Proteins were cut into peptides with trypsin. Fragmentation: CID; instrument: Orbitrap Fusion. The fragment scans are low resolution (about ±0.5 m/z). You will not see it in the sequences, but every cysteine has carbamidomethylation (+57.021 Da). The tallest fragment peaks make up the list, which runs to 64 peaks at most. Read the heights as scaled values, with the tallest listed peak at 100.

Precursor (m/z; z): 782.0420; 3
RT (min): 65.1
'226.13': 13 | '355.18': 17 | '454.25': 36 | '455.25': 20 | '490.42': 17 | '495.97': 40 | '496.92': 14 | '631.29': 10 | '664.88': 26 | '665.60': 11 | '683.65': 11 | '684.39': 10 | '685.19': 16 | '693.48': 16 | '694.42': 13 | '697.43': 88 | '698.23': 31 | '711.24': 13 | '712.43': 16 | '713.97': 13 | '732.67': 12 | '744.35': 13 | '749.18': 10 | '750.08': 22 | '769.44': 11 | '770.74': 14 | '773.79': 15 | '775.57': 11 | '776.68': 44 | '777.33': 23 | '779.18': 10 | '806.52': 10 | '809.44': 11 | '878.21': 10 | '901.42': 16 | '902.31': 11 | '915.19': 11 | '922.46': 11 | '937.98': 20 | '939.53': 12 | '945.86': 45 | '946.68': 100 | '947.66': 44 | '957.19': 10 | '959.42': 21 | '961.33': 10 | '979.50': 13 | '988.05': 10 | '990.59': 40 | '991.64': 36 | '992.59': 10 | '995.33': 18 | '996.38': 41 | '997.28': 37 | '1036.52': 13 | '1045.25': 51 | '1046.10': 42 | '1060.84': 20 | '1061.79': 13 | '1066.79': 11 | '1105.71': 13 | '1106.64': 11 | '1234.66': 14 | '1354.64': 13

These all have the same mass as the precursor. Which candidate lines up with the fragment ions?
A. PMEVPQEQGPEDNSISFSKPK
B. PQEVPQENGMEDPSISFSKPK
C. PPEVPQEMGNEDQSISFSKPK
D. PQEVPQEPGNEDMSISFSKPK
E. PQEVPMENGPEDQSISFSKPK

Answer: B, PQEVPQENGMEDPSISFSKPK. Matched b and y ions per candidate: 4 for A, 15 for B, 4 for C, 7 for D and 7 for E.

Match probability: 0.99
Ions assigned: b2 226.13; b3 355.18; b4 454.25; y9++ 495.97; y17+++ 631.29; y12++ 683.65; y6 693.48; y7 806.52; b8 922.46; y17++ 945.86; b9 979.50; y9 990.59; y10 1105.71; y10 M+1 1106.64; y11 1234.66; b12 1354.64